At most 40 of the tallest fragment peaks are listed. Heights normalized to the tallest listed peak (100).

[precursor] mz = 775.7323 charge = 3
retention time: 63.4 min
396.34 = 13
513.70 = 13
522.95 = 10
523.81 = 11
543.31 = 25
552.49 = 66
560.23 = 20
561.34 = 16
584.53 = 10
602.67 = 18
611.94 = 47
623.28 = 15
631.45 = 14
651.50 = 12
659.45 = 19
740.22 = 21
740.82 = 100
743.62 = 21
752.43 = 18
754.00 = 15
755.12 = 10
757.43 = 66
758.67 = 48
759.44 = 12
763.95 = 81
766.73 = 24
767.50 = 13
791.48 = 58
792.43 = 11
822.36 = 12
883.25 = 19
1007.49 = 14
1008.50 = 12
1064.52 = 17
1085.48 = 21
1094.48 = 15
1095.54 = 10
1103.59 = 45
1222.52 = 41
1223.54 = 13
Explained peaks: y9++ or b10-H2O++ at 552.49, y5 at 791.48, b11++ at 611.94, y9 at 1103.59, b11 at 1222.52, y9-H2O at 1085.48, y10++ or b11-H2O++ at 602.67, b9 at 1064.52, y3 at 623.28, y11++ at 631.45, b11 13C at 1223.54, y5++ at 396.34, b12-H2O++ at 651.50, y5 13C at 792.43
Leading candidate: [TMTpro]-AEGDSAGTAGTPGGTPAGDK[TMTpro]
Probability: 90%
Molecular formula: C84[13C]14H159N23[15N]4O37
Calculated mass: 2324.1741 Da
Matched intensity: 38%
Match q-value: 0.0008
Protein: SWI/SNF-related matrix-associated actin-dependent regulator of chromatin subfamily D member 2 (SMARCD2, Q92925)
Location: 207-226
Taxon: Homo sapiens
Neutral mass: 2324.175 Da
Residues whose order the peaks leave open: A1-A9, G10-T11, P12-T15, P16-A17, G18-K20

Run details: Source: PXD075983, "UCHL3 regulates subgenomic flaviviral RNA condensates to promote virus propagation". The sample derives from Homo sapiens. For digestion, trypsin was used. MS/MS on Q Exactive HF, fragmentation by CID. Low-resolution MS/MS; allow 0.5 m/z on fragment masses.